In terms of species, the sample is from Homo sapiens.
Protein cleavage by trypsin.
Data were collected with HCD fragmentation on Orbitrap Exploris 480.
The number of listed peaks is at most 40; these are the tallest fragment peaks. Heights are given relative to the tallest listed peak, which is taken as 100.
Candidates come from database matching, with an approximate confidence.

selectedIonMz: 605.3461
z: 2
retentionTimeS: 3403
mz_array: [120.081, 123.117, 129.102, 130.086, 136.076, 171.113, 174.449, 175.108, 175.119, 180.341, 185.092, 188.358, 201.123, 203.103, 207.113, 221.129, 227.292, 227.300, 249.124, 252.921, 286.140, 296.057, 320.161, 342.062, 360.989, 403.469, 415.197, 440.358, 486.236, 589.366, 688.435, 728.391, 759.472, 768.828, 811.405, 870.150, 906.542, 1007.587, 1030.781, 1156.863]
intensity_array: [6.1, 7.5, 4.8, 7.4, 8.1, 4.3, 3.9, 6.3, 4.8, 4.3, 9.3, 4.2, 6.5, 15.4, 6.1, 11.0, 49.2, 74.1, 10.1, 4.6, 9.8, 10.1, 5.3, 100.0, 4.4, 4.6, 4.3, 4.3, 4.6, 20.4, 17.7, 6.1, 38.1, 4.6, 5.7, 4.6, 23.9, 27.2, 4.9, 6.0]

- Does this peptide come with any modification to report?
  No modification to report.

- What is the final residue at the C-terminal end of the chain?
  Arginine, i.e. R.

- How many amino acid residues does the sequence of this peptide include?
  11 amino acid residues.

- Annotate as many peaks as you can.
  y1 at 175.119, y5 at 589.366, y6 at 688.435, y7 at 759.472, y8 at 906.542, y9 at 1007.587, b2 at 203.103, b2-18 at 185.092, b3-18 at 286.140, a2 at 175.108, TFA internal at 320.161, F immonium at 120.081

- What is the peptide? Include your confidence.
  TTTFAVTSILR (prob. 0.99)